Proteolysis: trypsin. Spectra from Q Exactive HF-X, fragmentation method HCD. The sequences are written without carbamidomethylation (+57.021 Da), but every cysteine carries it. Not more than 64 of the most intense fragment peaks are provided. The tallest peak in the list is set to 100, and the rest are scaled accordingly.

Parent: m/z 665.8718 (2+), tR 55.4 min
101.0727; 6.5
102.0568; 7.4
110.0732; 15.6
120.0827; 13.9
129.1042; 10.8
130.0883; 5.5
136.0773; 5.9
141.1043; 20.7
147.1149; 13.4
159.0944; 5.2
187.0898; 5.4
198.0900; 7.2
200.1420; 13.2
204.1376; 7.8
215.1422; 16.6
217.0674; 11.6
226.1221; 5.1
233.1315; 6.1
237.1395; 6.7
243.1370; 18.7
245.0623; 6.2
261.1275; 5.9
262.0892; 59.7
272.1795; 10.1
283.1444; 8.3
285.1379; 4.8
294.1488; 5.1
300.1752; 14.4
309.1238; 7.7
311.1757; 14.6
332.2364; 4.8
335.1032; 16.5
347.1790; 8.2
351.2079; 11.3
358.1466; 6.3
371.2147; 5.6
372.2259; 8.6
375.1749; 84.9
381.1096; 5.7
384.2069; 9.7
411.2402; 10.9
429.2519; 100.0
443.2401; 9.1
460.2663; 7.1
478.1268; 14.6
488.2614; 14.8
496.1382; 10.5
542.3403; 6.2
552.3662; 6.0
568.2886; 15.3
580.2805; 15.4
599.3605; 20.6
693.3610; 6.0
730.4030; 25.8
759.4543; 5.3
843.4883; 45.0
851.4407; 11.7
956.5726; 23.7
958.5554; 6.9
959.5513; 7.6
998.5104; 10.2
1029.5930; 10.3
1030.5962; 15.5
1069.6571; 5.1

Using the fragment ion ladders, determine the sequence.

The precursor's neutral mass is 1329.729 Da, given m/z 665.8718 and charge 2+.

y series, reading in from the C-terminus, initial value water plus a proton (19.018):
y1 147.1149: +128.0971 = K
y2 204.1376: +57.0227 = G
y(n) 429.2519: +225.1143 = maybe P + Q; order not shown
y(n) 542.3403: +113.0884 = L/I
y(n) 599.3605: +57.0202 = G
y(n) 730.4030: +131.0425 = M
y(n) 843.4883: +113.0853 = L/I
y(n) 956.5726: +113.0843 = L/I
y(n) 1069.6571: +113.0845 = L/I
Whole peptide (MH+) minus the last y ion: 261.08 = maybe C(+57.02) + T, or M(+15.99) + N; order not shown

The b ladder begins at 1.007 (a proton) and is read from the N-terminus:
b2 262.0892: +261.0819 = maybe C(+57.02) + T, or M(+15.99) + N; order not shown
b3 375.1749: +113.0857 = L/I
b4 488.2614: +113.0865 = L/I

Reading, N- to C-terminus: [gap 261.0819]LLLMGL[gap 225.1143]GK (unresolved stretches are given as masses). Leu and Ile weigh the same, so both are written L.

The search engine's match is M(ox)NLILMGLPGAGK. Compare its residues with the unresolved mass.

The gap of 261.0819 is M(ox)N, calculated 261.078.
The gap of 225.1143 is PGA, calculated 225.111.
Peptide mass: 1329.715 Da (calculated).

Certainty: very high
Fragment annotation:
ion	m/z
y5	429.2519
b3	375.1749
b2	262.0892
y9	843.4883
y8	730.4030
y10	956.5726
y7	599.3605
b4	488.2614
b3-CH4SO	311.1757
y1	147.1149
y1-H2O	129.1042
int PGAG	283.1444
a3	347.1790
y2	204.1376
b2-CH4SO	198.0900
a4	460.2663
b3-NH3	358.1466
y6	542.3403
b2-NH3	245.0623
y1-NH3	130.0883
int PGA	226.1221
y11	1069.6571